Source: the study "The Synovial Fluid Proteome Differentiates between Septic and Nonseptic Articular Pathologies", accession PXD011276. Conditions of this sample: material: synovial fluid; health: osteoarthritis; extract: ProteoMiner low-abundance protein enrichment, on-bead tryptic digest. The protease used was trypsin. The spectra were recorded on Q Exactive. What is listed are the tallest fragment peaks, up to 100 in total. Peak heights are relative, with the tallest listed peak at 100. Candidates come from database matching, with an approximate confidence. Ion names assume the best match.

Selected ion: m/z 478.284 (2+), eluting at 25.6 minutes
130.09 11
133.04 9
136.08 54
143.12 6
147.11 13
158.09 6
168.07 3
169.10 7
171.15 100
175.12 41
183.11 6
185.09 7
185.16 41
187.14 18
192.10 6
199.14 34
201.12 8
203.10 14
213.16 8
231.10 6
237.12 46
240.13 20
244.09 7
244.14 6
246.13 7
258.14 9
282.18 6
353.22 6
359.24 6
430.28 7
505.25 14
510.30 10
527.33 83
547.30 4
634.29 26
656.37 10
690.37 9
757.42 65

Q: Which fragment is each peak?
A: 175.12 [y1], 359.24 [y3], 430.28 [y4], 527.33 [y5], 656.37 [y6], 757.42 [y7], 199.14 [b2], 158.09 [y1-NH3], 510.30 [y5-NH3], 282.18 [b3-H2O], 171.15 [a2], 169.10 [int. PA], 183.11 [int. VT-H2O], 201.12 [int. VT], 203.10 [int. TE-CO], 231.10 [int. TE], 240.13 [int. PAA], 353.22 [int. PAAI]

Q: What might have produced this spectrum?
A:
- VVTEPAAIR: 0.99